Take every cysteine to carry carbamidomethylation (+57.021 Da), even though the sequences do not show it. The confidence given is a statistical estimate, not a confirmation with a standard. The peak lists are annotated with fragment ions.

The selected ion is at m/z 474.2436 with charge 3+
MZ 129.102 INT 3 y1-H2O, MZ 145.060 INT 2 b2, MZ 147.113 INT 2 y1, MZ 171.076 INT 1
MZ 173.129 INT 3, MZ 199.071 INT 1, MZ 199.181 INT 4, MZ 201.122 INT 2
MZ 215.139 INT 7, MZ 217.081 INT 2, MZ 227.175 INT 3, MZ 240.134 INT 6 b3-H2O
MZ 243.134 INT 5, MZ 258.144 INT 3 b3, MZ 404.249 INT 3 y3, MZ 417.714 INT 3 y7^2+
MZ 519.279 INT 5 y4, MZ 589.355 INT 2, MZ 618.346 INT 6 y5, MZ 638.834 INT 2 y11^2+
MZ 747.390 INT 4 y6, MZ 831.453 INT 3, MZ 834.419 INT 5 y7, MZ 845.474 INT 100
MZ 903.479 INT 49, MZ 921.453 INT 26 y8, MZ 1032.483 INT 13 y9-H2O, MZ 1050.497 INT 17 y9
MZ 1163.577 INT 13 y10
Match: GSLLESSEVDKEK, 0.99
PTMs: none; Molecular formula: C59H101N15O25; Calculated monoisotopic mass: 1419.7093 Da; Precursor error: -0.2 ppm; Share of listed intensity explained: 38%; Bonds covered: 10 of 12; Protein match: Translation initiation factor eIF2B subunit epsilon (LOC113508379, A0A7E5X1X5); Protein positions: 413-425; Species: Trichoplusia ni; Residues the ladder does not order: G1-S2, K11-E12

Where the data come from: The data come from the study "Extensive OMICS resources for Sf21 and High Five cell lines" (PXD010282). Species in the dataset: Spodoptera frugiperda and Trichoplusia ni. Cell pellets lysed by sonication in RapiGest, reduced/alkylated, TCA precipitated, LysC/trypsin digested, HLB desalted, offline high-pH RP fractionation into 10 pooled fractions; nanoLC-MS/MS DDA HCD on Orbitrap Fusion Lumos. Recorded for this sample: strain: High Five; material: cells; extract: tryptic peptides, high pH reversed-phase prefractionated; method: MaxQuant Andromeda peak list, HCD FTMS. Proteolysis was carried out with trypsin. The peak lists were processed by MaxQuant, which moves fragments of known charge to their 1+ m/z.